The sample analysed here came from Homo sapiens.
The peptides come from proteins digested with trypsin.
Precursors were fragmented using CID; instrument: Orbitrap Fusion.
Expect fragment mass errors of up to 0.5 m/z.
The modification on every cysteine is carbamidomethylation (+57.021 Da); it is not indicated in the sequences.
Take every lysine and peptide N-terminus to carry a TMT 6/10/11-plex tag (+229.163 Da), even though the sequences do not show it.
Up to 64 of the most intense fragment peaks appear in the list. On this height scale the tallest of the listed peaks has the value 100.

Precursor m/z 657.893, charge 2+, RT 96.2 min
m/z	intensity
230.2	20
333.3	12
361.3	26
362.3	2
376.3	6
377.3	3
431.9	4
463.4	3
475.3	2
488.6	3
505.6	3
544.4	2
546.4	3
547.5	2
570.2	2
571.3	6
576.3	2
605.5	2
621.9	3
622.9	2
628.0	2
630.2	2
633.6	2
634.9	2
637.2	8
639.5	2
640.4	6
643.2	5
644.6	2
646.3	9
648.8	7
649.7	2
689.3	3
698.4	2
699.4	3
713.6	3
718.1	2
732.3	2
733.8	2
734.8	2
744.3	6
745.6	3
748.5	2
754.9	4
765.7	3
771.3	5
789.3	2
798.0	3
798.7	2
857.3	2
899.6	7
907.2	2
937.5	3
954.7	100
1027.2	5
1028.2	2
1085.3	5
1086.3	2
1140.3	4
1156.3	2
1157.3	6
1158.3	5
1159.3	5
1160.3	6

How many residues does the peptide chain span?
The peptide has 9 residues.

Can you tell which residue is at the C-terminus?
The residue is arginine (R).

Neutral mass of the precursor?
Evaluating 2 × (m/z − 1.00728) gives 1313.771 Da.

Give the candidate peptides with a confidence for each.
MPISLQQIR
Assignment confidence: 0.99

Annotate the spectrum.
y6: 744.3
y8: 954.7
b1: 361.3
b3: 571.3
b6: 899.6
y8-NH3: 937.5
a1: 333.3
parent-H2O^2+: 648.8
b1 isotope: 362.3

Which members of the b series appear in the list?
b1, b3 and b6.

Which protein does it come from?
Protein polybromo-1 (PBRM1, Q86U86), residues 426 to 434.

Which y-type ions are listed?
y6 and y8.